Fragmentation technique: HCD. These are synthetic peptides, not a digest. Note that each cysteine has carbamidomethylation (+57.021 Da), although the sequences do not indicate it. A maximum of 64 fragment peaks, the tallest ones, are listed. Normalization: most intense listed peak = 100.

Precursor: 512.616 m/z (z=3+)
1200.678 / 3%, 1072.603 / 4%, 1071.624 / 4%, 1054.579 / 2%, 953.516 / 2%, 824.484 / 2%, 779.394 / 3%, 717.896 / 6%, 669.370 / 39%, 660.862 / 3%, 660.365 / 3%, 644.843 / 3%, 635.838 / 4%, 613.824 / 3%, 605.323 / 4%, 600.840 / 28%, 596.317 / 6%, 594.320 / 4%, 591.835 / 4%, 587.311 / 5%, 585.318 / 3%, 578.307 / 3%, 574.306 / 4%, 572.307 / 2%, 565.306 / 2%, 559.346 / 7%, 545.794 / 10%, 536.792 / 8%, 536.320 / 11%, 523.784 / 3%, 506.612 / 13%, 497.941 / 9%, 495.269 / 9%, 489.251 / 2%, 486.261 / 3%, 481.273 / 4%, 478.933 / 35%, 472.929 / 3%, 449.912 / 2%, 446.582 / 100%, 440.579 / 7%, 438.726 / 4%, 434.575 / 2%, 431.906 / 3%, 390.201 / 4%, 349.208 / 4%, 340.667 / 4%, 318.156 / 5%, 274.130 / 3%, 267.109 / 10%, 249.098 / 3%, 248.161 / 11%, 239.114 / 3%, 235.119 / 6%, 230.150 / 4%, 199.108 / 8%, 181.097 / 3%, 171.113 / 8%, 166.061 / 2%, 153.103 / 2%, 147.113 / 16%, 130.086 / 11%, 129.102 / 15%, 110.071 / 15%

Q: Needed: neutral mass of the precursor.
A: 1534.826 Da, i.e. (m/z − 1.00728) × 3.

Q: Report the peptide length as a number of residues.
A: It has 13 residues.

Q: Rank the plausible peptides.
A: TPHEAWRVPLTTK
Estimated probability: 99%

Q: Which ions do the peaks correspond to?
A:
m/z 110.071: immonium H
m/z 129.102: y1-H2O+
m/z 130.086: y1-NH3+
m/z 147.113: y1+
m/z 171.113: a2+
m/z 181.097: b2-H2O+
m/z 199.108: b2+
m/z 230.150: y2-H2O+
m/z 235.119: internal-PH
m/z 239.114: internal-HE-CO
m/z 248.161: y2+
m/z 249.098: internal-HE-H2O
m/z 267.109: internal-HE
m/z 318.156: b3-H2O+
m/z 349.208: y3+
m/z 446.582: y11+++
m/z 478.933: y12+++
m/z 489.251: b8++
m/z 506.612: prec-H2O+++
m/z 536.320: y9++
m/z 559.346: y5+
m/z 585.318: b10-H2O++
m/z 591.835: y10-H2O++
m/z 594.320: b10++
m/z 600.840: y10++
m/z 635.838: b11-H2O++
m/z 644.843: b11++
m/z 660.365: y11-H2O++
m/z 660.862: y11-NH3++
m/z 669.370: y11++
m/z 717.896: y12++
m/z 1071.624: y9+
m/z 1200.678: y10+